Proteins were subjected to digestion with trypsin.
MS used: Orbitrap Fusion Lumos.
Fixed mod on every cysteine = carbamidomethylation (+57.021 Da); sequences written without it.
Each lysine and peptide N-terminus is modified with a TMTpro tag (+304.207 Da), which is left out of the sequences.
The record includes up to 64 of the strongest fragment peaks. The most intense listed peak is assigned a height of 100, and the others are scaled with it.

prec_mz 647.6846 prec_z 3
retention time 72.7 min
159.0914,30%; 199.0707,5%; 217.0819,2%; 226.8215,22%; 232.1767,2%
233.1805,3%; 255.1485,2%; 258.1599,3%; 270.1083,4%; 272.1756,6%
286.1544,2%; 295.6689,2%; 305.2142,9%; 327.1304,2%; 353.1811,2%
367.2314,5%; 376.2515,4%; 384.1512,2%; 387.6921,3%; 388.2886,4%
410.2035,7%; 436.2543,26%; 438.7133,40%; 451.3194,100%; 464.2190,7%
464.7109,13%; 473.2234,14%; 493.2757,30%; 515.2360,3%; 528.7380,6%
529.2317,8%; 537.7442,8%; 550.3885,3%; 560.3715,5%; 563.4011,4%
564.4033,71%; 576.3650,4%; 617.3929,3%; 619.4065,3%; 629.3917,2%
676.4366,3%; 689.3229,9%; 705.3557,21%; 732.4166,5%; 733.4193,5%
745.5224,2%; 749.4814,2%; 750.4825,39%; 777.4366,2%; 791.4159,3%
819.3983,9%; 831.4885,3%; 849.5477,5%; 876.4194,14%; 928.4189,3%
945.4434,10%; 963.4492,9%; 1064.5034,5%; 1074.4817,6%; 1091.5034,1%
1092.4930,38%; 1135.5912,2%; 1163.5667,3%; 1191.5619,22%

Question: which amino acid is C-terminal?
Residue: lysine (K).

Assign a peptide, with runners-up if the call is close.
MGPDNGSEVWLK
Reliability: 0.99
Also possible: none close

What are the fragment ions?
159.09 immonium W
199.07 internal-SE-H2O
217.08 internal-SE
258.16 internal-VW-CO
270.11 internal-GPD
286.15 internal-VW
305.21 cleaved tag
327.13 internal-PDN
367.23 y3-NH3++
384.15 internal-GPDN
436.25 b1
451.32 y1
493.28 b2
564.40 y2
705.36 b4
750.48 y3
819.40 b5
849.55 y4
876.42 b6
945.44 b7-H2O
963.45 b7
1064.50 a8
1074.48 b8-H2O
1092.49 b8
1163.57 a9
1191.56 b9

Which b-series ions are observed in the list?
b1, b2, b4, b5, b6, b7, b8 and b9.

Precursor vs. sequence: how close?
The expected m/z is 647.6847, making the error -0.2 ppm.

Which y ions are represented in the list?
y1, y2, y3 and y4.

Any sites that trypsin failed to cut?
No missed sites.